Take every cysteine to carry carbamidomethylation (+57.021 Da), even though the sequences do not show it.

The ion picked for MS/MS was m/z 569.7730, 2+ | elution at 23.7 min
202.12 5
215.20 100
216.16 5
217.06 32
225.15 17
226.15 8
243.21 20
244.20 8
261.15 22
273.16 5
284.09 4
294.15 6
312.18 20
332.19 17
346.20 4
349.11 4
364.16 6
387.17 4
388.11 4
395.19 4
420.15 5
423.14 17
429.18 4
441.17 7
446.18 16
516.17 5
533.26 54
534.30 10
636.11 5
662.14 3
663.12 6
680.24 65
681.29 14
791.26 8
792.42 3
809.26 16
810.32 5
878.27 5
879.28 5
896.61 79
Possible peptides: {"ELSEFSNANK": 0.99}
Chemical formula: C48H75N13O19 | Theoretical neutral mass: 1137.5302 Da | Error: +1.1 ppm | Explained intensity: 77% | Bond coverage: 7 of 9 | Taxon: Bacillus subtilis
Ion assignments: [(215.20, "a2"), (225.15, "b2-H2O"), (243.21, "b2"), (261.15, "y2"), (312.18, "b3-H2O"), (332.19, "y3"), (429.18, "y4-NH3"), (441.17, "b4-H2O"), (446.18, "y4"), (516.17, "y5-NH3"), (533.26, "y5"), (534.30, "y5 13C"), (680.24, "y6"), (681.29, "y6 13C"), (791.26, "y7-H2O"), (809.26, "y7"), (810.32, "y7 13C"), (879.28, "y8-NH3"), (896.61, "y8")]

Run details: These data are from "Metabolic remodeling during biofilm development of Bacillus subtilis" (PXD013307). The origin of the sample is Bacillus subtilis subsp. subtilis NCIB 3610 = ATCC 6051 = DSM 10. Sample details: strain: NCIB 3610; material: pellicle biofilm cells; time: 28 h. The digestion used trypsin. Fragmentation technique: HCD. Low-resolution MS/MS; allow 0.5 m/z on fragment masses.